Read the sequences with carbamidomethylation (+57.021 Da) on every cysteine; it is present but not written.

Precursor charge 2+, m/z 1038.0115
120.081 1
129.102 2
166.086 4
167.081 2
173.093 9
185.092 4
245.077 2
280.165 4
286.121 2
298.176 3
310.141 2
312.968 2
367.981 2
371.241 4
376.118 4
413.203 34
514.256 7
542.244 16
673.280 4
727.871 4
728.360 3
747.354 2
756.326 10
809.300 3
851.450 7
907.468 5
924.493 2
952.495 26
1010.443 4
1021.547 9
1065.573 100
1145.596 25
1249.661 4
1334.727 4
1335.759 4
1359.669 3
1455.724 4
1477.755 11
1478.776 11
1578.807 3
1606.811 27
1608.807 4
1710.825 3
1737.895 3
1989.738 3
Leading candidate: LTRPGYYTIPSLDEMTAF
Confidence in the match: 0.90
PTMs: none | Chemical formula: C95H143N21O29S | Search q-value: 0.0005 | Source protein: Nuclear pore complex protein Nup98-Nup96 (LOC113508908, A0A7E5X573) | Protein positions: 823-840 | Species: Trichoplusia ni | Precursor neutral mass: 2074.008 Da | Termini: one end was not made by the enzyme
Peak labels:
- imm. F, 120.081
- y1, 166.086
- internal PS-18, 167.081
- internal TA, 173.093
- internal PS, 185.092
- internal DE, 245.077
- internal IPS-18, 280.165
- internal IPS, 298.176
- b3, 371.241
- internal DEM, 376.118
- internal PSLD, 413.203
- internal PSLDE, 542.244
- b7, 851.450
- a8, 924.493
- b8, 952.495
- y9, 1010.443
- b9, 1065.573
- b10-17, 1145.596
- b11, 1249.661
- b13, 1477.755
- a14, 1578.807
- b14, 1606.811

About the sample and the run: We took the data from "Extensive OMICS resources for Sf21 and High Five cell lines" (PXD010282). Organisms in this study: Spodoptera frugiperda and Trichoplusia ni. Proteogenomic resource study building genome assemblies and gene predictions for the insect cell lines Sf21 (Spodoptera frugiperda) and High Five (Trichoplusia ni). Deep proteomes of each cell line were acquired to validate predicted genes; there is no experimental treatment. Sample details: strain: High Five; material: cells; extract: tryptic peptides, high pH reversed-phase prefractionated; method: MaxQuant Andromeda peak list, HCD FTMS. Digestion protease: trypsin. Multiply charged fragments may be listed at their singly charged m/z, since the data were charge-deconvoluted.